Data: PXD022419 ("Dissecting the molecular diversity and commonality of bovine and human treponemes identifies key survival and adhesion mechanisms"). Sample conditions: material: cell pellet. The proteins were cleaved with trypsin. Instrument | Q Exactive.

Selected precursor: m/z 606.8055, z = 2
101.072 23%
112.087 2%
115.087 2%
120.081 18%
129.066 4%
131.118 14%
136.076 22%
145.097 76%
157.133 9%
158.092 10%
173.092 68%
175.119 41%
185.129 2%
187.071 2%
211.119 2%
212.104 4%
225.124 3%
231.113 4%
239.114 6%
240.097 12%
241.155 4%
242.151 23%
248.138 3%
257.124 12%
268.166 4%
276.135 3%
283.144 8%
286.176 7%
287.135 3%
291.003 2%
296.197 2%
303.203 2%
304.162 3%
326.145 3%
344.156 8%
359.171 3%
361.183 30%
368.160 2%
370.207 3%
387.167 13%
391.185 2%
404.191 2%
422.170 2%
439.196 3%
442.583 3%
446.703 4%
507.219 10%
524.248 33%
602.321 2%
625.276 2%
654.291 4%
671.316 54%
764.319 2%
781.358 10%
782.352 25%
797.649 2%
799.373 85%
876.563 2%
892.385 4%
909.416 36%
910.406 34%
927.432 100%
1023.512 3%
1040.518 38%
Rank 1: TAIQQFYGER - secure
Modifications: none; Calculated monoisotopic mass: 1211.5935 Da; Cleavages seen: 8 of 9; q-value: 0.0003; From protein: Outer membrane protein assembly factor BamA (HMPREF9195_01345, A0AA87NRY2); Residues the ladder does not order: T1-A2
Peak identities: 175.119 y1, 304.162 y2, 361.183 y3, 524.248 y4, 671.316 y5, 799.373 y6, 927.432 y7, 1040.518 y8, 173.092 b2, 286.176 b3, 158.092 y1-17, 287.135 y2-17, 344.156 y3-17, 507.219 y4-17, 654.291 y5-17, 781.358 y6-18, 782.352 y6-17, 391.185 y6-18^2, 909.416 y7-18, 910.406 y7-17, 268.166 b3-18, 145.097 a2, 157.133 int AI-28, 185.129 int AI, 187.071 int GE, 242.151 int IQ, 248.138 int QF-28, 257.124 int QQ, 276.135 int QF, 368.160 int FYG, 370.207 int IQQ, 404.191 int QQF, 439.196 int QFY, 101.072 immonium Q, 112.087 immonium R-17, 120.081 immonium F, 136.076 immonium Y